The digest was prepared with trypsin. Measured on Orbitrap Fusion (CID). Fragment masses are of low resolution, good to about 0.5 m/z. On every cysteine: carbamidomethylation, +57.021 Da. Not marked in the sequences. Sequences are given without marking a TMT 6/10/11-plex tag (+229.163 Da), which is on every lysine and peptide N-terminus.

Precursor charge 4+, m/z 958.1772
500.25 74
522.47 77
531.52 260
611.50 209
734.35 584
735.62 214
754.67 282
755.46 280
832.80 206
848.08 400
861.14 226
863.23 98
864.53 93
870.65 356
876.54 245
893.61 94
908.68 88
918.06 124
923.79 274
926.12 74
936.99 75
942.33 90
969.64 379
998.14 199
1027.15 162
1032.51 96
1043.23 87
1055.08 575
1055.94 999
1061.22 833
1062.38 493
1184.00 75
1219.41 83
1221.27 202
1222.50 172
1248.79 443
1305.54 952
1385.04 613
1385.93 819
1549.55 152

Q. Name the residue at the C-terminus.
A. R (arginine).

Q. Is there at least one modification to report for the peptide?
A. None.

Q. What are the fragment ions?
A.
m/z 734.35: y6
m/z 863.23: y7 +E
m/z 1061.22: y9 +PT
m/z 531.52: y9^2+
m/z 1221.27: y10 +C
m/z 861.14: y14^2+
m/z 918.06: y15^2+ +D
m/z 893.61: y21^3+
m/z 754.67: b8^2+
m/z 848.08: b10^2+ +GE
m/z 876.54: b11^2+ +G
m/z 969.64: b12^2+ +W
m/z 998.14: b13^2+ +G
m/z 1055.08: b14^2+ +D
m/z 1184.00: b16^2+ +PC
m/z 1248.79: b17^2+ +E
m/z 1305.54: b18^2+ +L
m/z 1385.04: b19^2+ +C
m/z 1043.23: y9-H2O
m/z 1062.38: y9 M+1

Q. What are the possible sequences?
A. QECCCALKGEGWGDPCELCPTEPDEAFR
Estimated confidence: near certain

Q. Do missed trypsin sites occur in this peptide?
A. Yes; the enzyme missed 1, after K8.